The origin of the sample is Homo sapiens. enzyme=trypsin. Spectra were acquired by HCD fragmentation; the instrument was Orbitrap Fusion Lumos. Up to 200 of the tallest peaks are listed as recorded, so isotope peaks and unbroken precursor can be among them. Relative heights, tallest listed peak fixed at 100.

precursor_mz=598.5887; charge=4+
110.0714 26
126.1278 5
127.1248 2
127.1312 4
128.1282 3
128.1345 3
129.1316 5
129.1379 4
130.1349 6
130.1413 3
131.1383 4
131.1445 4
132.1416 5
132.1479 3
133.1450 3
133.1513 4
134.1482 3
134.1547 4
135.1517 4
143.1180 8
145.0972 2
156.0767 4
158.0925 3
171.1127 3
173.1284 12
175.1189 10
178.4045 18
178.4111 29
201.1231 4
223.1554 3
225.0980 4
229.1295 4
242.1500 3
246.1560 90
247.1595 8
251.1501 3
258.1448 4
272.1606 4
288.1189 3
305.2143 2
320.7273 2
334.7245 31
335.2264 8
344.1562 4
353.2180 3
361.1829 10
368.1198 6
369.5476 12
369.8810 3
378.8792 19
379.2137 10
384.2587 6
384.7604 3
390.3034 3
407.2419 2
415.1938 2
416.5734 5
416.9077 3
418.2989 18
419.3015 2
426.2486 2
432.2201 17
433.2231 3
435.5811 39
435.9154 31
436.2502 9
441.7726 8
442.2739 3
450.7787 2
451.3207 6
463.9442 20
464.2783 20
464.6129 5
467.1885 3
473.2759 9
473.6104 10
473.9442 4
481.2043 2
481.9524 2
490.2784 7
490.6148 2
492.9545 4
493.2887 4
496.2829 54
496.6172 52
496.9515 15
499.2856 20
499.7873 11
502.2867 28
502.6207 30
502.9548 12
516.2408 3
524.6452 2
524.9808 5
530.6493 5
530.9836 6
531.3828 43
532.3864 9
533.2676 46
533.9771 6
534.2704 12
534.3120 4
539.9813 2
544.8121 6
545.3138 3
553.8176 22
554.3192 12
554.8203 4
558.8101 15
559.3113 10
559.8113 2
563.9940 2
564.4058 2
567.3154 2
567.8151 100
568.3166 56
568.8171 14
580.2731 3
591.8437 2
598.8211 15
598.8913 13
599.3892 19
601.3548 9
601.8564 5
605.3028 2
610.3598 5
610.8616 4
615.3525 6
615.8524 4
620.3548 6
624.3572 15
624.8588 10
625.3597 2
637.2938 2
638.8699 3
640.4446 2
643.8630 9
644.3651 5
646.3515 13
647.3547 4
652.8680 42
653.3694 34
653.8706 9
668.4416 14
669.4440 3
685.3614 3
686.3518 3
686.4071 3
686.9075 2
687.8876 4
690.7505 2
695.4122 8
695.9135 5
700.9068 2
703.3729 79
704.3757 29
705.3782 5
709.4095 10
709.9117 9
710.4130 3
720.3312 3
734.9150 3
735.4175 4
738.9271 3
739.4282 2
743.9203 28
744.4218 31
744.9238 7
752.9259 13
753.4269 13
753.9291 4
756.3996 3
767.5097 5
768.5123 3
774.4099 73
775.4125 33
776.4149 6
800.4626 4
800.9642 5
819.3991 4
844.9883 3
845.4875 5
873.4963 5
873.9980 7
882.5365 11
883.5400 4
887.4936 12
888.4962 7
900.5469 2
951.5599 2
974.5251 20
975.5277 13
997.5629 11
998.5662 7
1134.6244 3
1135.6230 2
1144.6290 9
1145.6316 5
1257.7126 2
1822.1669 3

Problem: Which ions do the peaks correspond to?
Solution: immonium H = 110.0714 | tag reporter = 126.1278 | tag reporter = 127.1248 | tag reporter = 127.1312 | tag reporter = 128.1282 | tag reporter = 128.1345 | tag reporter = 129.1316 | tag reporter = 129.1379 | tag reporter = 130.1349 | tag reporter = 130.1413 | tag reporter = 131.1383 | tag reporter = 131.1445 | tag reporter = 132.1416 | tag reporter = 132.1479 | tag reporter = 133.1450 | tag reporter = 133.1513 | tag reporter = 134.1482 | tag reporter = 134.1547 | tag reporter = 135.1517 | int(IG-28) = 143.1180 | y(1)-17 = 158.0925 | int(IG) = 171.1127 | int(IS-28) = 173.1284 | y(1) = 175.1189 | int(IS) = 201.1231 | int(LH-28) = 223.1554 | y(2)-17 = 229.1295 | int(IAG) = 242.1500 | y(2) = 246.1560 | y(2)+i = 247.1595 | int(LH) = 251.1501 | int(GIS) = 258.1448 | int(SIA) = 272.1606 | int(TAD) = 288.1189 | cleaved tag = 305.2143 | b(3)^2 = 334.7245 | b(3)^2+i = 335.2264 | y(3)-17 = 344.1562 | y(3) = 361.1829 | int(DN(+0.98)H) = 368.1198 | b(7)^3 = 378.8792 | b(7)^3+i = 379.2137 | b(4)^2 = 384.2587 | b(4)^2+i = 384.7604 | a(1) = 390.3034 | y(4)-17 = 415.1938 | b(8)^3 = 416.5734 | b(8)^3+i = 416.9077 | b(1) = 418.2989 | b(1)+i = 419.3015 | y(4) = 432.2201 | y(4)+i = 433.2231 | b(9)^3 = 435.5811 | b(9)^3+i = 435.9154 | b(9)^3+2i = 436.2502 | b(5)^2 = 441.7726 | b(5)^2+i = 442.2739 | int(HVDN(+0.98)) = 467.1885 | b(10)^3 = 473.2759 | b(10)^3+i = 473.6104 | b(10)^3+2i = 473.9442 | int(DN(+0.98)HI) = 481.2043 | b(6)-18^2 = 490.2784 | b(6)^2 = 499.2856 | b(6)^2+i = 499.7873 | b(11)^3 = 502.2867 | b(11)^3+i = 502.6207 | b(11)^3+2i = 502.9548 | y(5)-17 = 516.2408 | b(2) = 531.3828 | b(2)+i = 532.3864 | y(5) = 533.2676 | y(5)+i = 534.2704 | b(12)^3 = 539.9813 | b(7)-18^2 = 558.8101 | b(7)-18^2+i = 559.3113 | b(7)-18^2+2i = 559.8113 | b(7)^2 = 567.8151 | b(7)^2+i = 568.3166 | b(7)^2+2i = 568.8171 | b(8)-18^2 = 615.3525 | b(8)-18^2+i = 615.8524 | b(8)^2 = 624.3572 | b(8)^2+i = 624.8588 | b(8)^2+2i = 625.3597 | a(3) = 640.4446 | b(9)-18^2 = 643.8630 | b(9)-18^2+i = 644.3651 | y(6) = 646.3515 | y(6)+i = 647.3547 | b(9)^2 = 652.8680 | b(9)^2+i = 653.3694 | b(9)^2+2i = 653.8706 | b(3) = 668.4416 | b(3)+i = 669.4440 | y(7)-18 = 685.3614 | y(7)-17 = 686.3518 | y(7) = 703.3729 | y(7)+i = 704.3757 | y(7)+2i = 705.3782 | b(10)^2 = 709.4095 | b(10)^2+i = 709.9117 | b(10)^2+2i = 710.4130 | b(11)-18^2 = 743.9203 | b(11)-18^2+i = 744.4218 | b(11)-18^2+2i = 744.9238 | b(11)^2 = 752.9259 | b(11)^2+i = 753.4269 | b(11)^2+2i = 753.9291 | y(8)-18 = 756.3996 | b(4) = 767.5097 | b(4)+i = 768.5123 | y(8) = 774.4099 | y(8)+i = 775.4125 | y(8)+2i = 776.4149 | b(12)-18^2 = 800.4626 | b(12)-18^2+i = 800.9642 | b(13)^2 = 844.9883 | b(13)^2+i = 845.4875 | b(14)^2 = 873.4963 | b(14)^2+i = 873.9980 | b(5) = 882.5365 | b(5)+i = 883.5400 | y(9) = 887.4936 | y(9)+i = 888.4962 | y(10) = 974.5251 | y(10)+i = 975.5277 | b(6) = 997.5629 | b(6)+i = 998.5662 | b(7) = 1134.6244 | b(7)+i = 1135.6230 | y(12) = 1144.6290 | y(12)+i = 1145.6316 | y(13) = 1257.7126

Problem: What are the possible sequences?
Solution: (+304.21)-ILHVDN(+0.98)HIGISIAGLTADAR
Certainty: secure

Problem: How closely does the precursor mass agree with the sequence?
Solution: Compared with the calculated m/z (598.5883), the error amounts to +0.6 ppm.

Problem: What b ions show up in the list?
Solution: b1, b2, b3, b4, b5, b6, b7, b8, b9, b10, b11, b12, b13 and b14.

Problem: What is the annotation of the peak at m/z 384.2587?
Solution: The ion b(4)^2 accounts for m/z 384.2587: the first 4 residues (ILHV), charge 2+.